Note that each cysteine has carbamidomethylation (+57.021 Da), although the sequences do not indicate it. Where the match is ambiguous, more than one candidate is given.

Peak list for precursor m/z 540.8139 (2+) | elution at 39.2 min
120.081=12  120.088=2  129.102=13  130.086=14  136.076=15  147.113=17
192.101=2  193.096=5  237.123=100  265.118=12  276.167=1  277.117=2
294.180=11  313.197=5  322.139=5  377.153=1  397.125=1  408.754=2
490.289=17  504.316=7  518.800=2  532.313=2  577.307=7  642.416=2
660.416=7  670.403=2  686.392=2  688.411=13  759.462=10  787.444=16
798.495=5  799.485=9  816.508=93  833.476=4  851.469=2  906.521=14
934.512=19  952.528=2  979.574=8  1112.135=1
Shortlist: {"TYGVRPLFK": 0.99}
Precursor error: +0.4 ppm; Intensity explained: 87%; Source protein: Asparagine synthetase [glutamine-hydrolyzing] (ASNS, P08243); Position in protein: 139-147
Peaks accounted for:
y1+ +K	147.113
y2+ +F	294.180
y4+ +PL	504.316
y5+ +R	660.416
y7+ +GV	816.508
y7++	408.754
y8+ +Y	979.574
y8++	490.289
b2+ +TY	265.118
b3+ +G	322.139
b5+ +VR	577.307
b7+ +PL	787.444
b8+ +F	934.512
y1-H2O+	129.102
y1-NH3+	130.086
y7-NH3+	799.485
a2+	237.123
a8+	906.521
internal-GVR	313.197
immonium F	120.081
immonium Y	136.076

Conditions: Species of origin: Homo sapiens. Ion dissociation was performed by HCD.